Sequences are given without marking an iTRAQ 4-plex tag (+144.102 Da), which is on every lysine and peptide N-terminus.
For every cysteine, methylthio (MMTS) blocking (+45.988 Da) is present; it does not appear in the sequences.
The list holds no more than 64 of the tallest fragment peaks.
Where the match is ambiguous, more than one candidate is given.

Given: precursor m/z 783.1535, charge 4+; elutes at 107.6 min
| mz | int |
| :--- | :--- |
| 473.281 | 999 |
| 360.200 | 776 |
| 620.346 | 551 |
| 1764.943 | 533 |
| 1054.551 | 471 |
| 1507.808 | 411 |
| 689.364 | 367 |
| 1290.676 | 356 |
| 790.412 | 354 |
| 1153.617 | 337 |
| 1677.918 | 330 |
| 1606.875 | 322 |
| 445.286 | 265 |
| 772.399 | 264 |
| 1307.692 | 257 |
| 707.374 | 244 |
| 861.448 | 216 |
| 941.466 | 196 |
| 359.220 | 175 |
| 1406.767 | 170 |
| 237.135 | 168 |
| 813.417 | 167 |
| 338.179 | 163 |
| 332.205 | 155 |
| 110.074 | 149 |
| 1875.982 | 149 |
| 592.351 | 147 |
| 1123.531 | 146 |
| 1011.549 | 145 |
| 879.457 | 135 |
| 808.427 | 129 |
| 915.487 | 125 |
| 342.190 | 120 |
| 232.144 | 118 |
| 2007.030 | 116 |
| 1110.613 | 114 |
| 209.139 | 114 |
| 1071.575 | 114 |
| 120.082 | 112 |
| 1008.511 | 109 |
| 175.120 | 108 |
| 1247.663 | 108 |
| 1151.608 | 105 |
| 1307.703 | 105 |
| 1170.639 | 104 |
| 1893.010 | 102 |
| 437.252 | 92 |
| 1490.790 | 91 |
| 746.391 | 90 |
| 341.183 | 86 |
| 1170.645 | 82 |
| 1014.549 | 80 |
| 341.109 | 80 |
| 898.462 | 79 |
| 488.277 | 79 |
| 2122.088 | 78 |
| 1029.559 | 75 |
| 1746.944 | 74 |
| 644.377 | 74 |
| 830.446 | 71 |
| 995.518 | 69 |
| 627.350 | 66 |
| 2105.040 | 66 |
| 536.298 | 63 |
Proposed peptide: SQIFSTAEDNQSAVTVHVLQGERELAR
P(correct): 0.99
Modifications: only the fixed ones
Molecular formula: C130[13C]3H217N40[15N]O46
Precursor error: -3.9 ppm
Matched intensity: 82%
Taxon: Acidithiobacillus ferrooxidans
Measured neutral mass: 3128.585 Da
Residues whose order the peaks leave open: L19-Q20, G21-E22, E24-A26
Fragment assignments:
175.120: y1+
488.277: y4+
644.377: y5+
830.446: y7+
1071.575: y9+
536.298: y9++
1170.645: y10+
1307.703: y11+
1406.767: y12+
1507.808: y13+
1606.875: y14+
1677.918: y15+
1764.943: y16+
1893.010: y17+
2007.030: y18+
2122.088: y19+
232.144: b1+
360.200: b2+
473.281: b3+
620.346: b4+
707.374: b5+
808.427: b6+
879.457: b7+
1008.511: b8+
1123.531: b9+
627.350: y5-NH3+
813.417: y7-NH3+
941.466: y8-NH3+
1054.551: y9-NH3+
1153.617: y10-NH3+
1290.676: y11-NH3+
1490.790: y13-NH3+
1746.944: y16-H2O+
1875.982: y17-NH3+
995.518: y18-NH3++
2105.040: y19-NH3+
342.190: b2-H2O+
689.364: b5-H2O+
790.412: b6-H2O+
861.448: b7-H2O+
332.205: a2+
445.286: a3+
592.351: a4+
338.179: internal-TVH
110.074: imm. H
120.082: imm. F

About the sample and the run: The sample derives from Acidithiobacillus ferrooxidans ATCC 53993. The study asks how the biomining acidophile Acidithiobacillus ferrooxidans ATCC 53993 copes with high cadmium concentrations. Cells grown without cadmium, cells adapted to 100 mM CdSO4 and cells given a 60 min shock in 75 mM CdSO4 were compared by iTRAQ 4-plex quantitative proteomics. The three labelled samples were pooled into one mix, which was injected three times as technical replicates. Sample conditions: strain: ATCC 53993; material: cells; itraq mix: control (114), adapted to 100 mM CdSO4 (115), 60 min shock in 75 mM CdSO4 (116). Proteins were subjected to digestion with trypsin. Instrument of acquisition: TripleTOF 5600.